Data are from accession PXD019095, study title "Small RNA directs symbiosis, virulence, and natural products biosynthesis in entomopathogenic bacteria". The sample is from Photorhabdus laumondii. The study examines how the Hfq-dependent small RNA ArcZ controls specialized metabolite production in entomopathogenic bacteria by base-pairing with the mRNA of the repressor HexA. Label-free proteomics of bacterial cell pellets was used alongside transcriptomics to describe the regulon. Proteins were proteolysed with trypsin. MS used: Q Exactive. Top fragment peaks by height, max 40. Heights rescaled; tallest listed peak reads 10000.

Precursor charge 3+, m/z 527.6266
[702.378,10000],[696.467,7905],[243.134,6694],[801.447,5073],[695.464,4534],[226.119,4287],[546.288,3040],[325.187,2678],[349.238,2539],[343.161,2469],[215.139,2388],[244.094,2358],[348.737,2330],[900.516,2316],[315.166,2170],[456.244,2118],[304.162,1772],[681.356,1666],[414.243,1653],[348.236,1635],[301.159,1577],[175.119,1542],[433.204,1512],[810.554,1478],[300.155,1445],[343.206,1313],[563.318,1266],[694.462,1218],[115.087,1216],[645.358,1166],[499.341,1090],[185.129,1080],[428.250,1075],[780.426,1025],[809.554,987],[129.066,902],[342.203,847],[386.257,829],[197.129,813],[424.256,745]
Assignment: AGDVIPQVVGVLEER
Reliability: secure, 99%
Other contenders: none close
Calculated monoisotopic mass: 1579.8570 Da
Precursor mass error: +0.6 ppm
Cleavages seen: 12 of 14
From protein: DNA ligase (ligA, Q7MBH2)
Location: 380-394
Taxon: Photorhabdus laumondii
Peaks accounted for: 129.066 [b2] | 175.119 [y1] | 215.139 [int(LE-CO)] | 226.119 [int(PQ)] | 243.134 [int(LE)] | 244.094 [b3] | 304.162 [y2] | 315.166 [a4] | 325.187 [int(PQV)] | 342.203 [int(VLE)] | 343.161 [b4] | 424.256 [int(PQVV)] | 428.250 [a5] | 433.204 [y3] | 456.244 [b5] | 546.288 [y4] | 563.318 [y10²⁺] | 645.358 [y5] | 681.356 [b7] | 702.378 [y6] | 780.426 [b8] | 801.447 [y7] | 900.516 [y8]